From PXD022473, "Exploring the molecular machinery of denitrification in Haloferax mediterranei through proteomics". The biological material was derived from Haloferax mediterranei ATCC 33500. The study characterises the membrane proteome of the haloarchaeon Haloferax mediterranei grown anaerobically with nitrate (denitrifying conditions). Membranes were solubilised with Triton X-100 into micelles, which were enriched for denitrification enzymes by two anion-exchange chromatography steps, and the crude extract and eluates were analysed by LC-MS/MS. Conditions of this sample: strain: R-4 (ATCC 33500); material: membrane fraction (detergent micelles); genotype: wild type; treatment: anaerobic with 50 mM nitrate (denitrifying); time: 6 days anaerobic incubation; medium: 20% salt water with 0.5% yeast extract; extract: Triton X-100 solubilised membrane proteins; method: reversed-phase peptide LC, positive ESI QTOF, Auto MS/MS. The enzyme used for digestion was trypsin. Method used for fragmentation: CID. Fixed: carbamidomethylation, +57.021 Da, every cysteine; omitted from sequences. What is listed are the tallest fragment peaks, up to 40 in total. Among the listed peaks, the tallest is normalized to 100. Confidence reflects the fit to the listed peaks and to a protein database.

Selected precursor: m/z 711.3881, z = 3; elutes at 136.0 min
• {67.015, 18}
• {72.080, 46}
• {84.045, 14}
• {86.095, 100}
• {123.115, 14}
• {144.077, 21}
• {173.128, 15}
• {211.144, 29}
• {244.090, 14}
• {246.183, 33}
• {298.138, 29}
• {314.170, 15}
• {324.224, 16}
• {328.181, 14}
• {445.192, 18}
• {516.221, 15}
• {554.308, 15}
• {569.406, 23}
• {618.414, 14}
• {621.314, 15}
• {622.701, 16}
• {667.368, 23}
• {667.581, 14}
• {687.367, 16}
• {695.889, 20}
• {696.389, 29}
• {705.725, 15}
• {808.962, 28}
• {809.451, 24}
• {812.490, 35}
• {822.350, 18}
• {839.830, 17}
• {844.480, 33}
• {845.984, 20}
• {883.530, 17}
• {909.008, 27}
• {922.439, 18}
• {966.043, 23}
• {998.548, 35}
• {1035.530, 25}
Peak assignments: -
Proposed peptide: none found